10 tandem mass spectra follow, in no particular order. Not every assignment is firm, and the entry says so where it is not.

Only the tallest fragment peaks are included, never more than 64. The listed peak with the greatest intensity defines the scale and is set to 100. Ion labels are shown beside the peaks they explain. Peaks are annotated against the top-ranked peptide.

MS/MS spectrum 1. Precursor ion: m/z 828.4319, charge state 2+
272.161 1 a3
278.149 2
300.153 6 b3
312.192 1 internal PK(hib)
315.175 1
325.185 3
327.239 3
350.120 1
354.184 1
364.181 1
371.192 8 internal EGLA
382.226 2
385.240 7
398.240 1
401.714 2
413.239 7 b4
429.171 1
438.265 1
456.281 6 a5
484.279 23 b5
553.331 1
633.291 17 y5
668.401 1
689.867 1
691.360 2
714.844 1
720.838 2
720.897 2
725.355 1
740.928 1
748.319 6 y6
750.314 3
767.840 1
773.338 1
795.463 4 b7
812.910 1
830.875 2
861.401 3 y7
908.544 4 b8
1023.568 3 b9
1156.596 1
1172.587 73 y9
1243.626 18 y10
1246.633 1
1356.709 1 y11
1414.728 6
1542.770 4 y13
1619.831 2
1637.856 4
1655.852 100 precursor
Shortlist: {"IEGLAPK(hib)LDPEEMK": "90%"}
Modified residues: hydroxyisobutyrylation on K7; Molecular formula: C73H122N16O25S; Calculated mass: 1654.8488 Da; Precursor error: +0.3 ppm; Protein match: Mitochondrial import receptor subunit TOM5 homolog (Tomm5, B1AXP6); Observed mass: 1654.849 Da

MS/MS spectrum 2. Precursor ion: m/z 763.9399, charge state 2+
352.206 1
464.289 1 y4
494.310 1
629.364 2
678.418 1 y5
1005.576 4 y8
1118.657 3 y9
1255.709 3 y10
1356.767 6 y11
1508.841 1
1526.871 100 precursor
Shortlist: {"AVTHLNNVK(hib)LFGK": "40%"}
Observed mass: 1525.865 Da

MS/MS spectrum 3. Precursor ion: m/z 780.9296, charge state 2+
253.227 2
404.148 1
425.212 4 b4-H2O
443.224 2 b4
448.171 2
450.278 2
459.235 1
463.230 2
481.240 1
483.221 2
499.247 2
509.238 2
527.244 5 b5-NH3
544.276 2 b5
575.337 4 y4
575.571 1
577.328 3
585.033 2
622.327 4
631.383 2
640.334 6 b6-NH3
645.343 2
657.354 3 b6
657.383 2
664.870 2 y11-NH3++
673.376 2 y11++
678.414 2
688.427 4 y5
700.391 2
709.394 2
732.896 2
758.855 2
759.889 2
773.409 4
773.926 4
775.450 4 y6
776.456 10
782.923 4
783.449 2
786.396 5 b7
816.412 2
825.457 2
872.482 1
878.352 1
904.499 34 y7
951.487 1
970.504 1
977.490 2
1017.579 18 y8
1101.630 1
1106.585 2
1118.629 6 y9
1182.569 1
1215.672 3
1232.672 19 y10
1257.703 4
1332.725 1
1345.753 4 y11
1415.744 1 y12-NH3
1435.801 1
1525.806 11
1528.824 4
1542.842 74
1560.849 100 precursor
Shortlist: {"QSINTIESLK(hib)DVK": "70%", "QSINTIESLKDVK(hib)": "15%"}
The doubt is over which residue is modified.
Protein match: Exocyst complex component 3 (Exoc3, Q6KAR6); Observed mass: 1559.845 Da

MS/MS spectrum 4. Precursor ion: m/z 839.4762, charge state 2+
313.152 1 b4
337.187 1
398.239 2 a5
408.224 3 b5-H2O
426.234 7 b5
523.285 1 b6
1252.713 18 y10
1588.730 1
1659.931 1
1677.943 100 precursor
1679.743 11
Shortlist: {"PGASLPPLNLK(lac)ELEK": "40%"}
Observed mass: 1676.938 Da

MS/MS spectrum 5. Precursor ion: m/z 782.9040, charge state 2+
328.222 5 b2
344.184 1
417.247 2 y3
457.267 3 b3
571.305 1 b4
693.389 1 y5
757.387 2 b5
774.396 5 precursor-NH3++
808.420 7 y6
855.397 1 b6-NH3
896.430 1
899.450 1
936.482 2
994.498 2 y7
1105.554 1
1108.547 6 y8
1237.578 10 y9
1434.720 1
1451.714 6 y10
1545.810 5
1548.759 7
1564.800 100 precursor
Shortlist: {"LK(hib)ENWDYLLER": "90%"}
Modified residues: hydroxyisobutyrylation on K2; Molecular formula: C72H109N17O22; Calculated mass: 1563.7933 Da; Precursor error: +0.1 ppm; Protein match: Spectrin alpha chain, erythrocytic 1 (Spta1, P08032); Observed mass: 1563.793 Da

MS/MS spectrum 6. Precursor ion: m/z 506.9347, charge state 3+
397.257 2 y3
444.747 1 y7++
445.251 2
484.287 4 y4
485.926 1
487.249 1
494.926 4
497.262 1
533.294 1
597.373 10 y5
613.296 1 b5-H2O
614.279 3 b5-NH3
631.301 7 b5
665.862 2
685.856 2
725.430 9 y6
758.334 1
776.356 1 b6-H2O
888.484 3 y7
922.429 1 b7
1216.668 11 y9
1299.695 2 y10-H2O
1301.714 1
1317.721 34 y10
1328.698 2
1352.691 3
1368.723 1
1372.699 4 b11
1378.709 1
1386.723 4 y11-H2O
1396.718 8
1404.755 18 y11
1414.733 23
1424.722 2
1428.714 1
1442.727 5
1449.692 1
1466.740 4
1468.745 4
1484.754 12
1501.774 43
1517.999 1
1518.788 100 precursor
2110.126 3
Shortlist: {"NSTNK(hib)YQLSIHK": "90%"}
Modified residues: hydroxyisobutyrylation on K5; Molecular formula: C66H107N19O22; Calculated mass: 1517.7838 Da; Precursor error: -1.0 ppm; Protein match: Sodium/potassium-transporting ATPase subunit alpha-1 (Atp1a1, Q8VDN2); Observed mass: 1517.782 Da

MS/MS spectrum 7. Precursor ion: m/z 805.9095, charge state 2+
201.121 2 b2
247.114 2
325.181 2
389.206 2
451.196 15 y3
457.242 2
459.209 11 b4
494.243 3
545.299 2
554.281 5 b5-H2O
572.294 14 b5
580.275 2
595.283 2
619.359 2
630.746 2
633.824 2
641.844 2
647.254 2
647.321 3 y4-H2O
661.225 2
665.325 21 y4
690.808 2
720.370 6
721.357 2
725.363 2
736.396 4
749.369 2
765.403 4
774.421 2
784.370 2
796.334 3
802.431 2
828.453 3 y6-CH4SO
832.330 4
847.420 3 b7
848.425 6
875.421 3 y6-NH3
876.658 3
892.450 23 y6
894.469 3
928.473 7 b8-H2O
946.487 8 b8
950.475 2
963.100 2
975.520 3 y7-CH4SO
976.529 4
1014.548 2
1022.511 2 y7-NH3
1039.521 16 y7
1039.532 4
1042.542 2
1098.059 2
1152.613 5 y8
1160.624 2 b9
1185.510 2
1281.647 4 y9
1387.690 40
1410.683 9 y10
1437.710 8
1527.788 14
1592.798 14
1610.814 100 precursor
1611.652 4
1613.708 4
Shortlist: {"SLEELFQVK(hib)M(ox)ER": "90%"}
Modified residues: hydroxyisobutyrylation on K9 and oxidation on M10; Molecular formula: C70H115N17O24S; Calculated mass: 1609.8022 Da; Precursor error: +1.4 ppm; Protein match: Cingulin-like protein 1 (Cgnl1, Q6AW69); Observed mass: 1609.804 Da

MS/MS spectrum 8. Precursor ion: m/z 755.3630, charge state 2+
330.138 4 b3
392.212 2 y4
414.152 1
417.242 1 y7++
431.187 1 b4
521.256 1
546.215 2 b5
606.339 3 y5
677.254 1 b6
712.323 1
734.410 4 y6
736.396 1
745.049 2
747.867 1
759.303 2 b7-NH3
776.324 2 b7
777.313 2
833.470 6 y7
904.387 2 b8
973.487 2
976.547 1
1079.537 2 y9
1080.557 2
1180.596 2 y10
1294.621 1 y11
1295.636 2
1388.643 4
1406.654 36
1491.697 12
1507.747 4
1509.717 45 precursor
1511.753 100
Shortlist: {"SQNTDMVQK(hib)SASK": "40%"}
Observed mass: 1508.711 Da

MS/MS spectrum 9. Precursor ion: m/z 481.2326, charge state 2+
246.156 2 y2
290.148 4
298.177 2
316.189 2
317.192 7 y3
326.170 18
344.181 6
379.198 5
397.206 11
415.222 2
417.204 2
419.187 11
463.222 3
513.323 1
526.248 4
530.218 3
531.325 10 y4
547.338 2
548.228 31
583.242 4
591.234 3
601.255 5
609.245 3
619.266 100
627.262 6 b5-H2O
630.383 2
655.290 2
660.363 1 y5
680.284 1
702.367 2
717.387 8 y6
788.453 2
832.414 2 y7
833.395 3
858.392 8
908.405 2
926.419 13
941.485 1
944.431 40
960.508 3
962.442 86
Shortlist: {"EDGEK(hib)AAR": "40%"}
Observed mass: 960.451 Da

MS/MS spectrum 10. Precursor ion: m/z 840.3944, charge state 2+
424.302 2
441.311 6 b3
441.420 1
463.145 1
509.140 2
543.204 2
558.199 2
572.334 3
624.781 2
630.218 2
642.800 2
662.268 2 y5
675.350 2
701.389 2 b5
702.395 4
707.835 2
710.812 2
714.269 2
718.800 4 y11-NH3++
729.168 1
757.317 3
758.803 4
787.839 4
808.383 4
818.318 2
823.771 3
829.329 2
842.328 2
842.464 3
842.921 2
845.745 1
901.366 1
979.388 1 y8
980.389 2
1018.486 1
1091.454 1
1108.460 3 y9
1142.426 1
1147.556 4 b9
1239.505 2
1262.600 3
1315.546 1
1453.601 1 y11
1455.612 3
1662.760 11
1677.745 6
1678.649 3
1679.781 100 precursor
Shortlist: {"IIK(hib)MESTEENEDR": "40%"}
Observed mass: 1678.774 Da

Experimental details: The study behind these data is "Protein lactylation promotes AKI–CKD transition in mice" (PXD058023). The sample material stems from Mus musculus. The peptides come from proteins digested with trypsin. Measured on timsTOF Pro. The software merged each recognised isotope cluster into one peak at charge 1.